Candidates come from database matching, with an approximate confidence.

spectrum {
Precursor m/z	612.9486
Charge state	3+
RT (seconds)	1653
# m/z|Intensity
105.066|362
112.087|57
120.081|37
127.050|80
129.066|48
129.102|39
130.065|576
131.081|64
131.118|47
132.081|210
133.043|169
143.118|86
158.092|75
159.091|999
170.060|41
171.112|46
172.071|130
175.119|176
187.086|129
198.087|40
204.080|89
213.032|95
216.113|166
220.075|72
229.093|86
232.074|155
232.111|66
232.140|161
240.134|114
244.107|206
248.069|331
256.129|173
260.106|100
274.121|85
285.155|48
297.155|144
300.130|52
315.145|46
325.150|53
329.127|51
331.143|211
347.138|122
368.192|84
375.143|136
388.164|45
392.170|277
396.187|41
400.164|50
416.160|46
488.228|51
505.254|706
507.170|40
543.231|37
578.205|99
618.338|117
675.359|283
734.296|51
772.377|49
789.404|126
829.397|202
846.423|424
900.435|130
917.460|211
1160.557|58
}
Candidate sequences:
1) SC(cam)VC(cam)AVGWAGNGILC(cam)GR - 0.99
Mods: carbamidomethylation on C2, carbamidomethylation on C4 and carbamidomethylation on C15 | Elemental formula: C75H121N25O23S3 | Calculated monoisotopic mass: 1835.8229 Da | Error: +0.6 ppm | Explained intensity: 74% | Backbone bonds with an ion: 15 of 16 | From protein: Cartilage oligomeric matrix protein (COMP, P49747) | Measured neutral mass: 1835.824 Da
What each peak is: immonium R-NH3 (112.087), internal AG (129.066), immonium C(cam) (133.043), internal AV-CO (143.118), y1-NH3 (158.092), immonium W (159.091), internal AV (171.112), internal GN (172.071), y1 (175.119), internal C(cam)A-CO (204.080), internal GW-CO (216.113), a2 (220.075), internal GNG (229.093), internal C(cam)A (232.074), internal C(cam)V-CO (232.111), y2 (232.140), internal GW (244.107), b2 (248.069), internal C(cam)V (260.106), internal LC(cam) (274.121), internal NGI (285.155), internal AGNG (300.130), internal GWA (315.145), b3-H2O (329.127), internal VC(cam)A (331.143), b3 (347.138), y3-NH3 (375.143), internal C(cam)AVG (388.164), y3 (392.170), y4-NH3 (488.228), y4 (505.254), b4 (507.170), b5 (578.205), y5 (618.338), y6 (675.359), b7 (734.296), y7-NH3 (772.377), y7 (789.404), y8-NH3 (829.397), y8 (846.423), y9-NH3 (900.435), y9 (917.460), y11 (1160.557)

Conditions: The sample under study is from Homo sapiens. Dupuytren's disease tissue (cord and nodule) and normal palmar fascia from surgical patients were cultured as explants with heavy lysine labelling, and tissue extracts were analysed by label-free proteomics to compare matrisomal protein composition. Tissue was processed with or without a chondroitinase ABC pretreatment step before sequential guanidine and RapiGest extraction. Conditions of this sample: material: normal palmar fascia explant tissue; clinical group: normal (carpal tunnel surgery control). Digest: trypsin. The instrument was Q Exactive.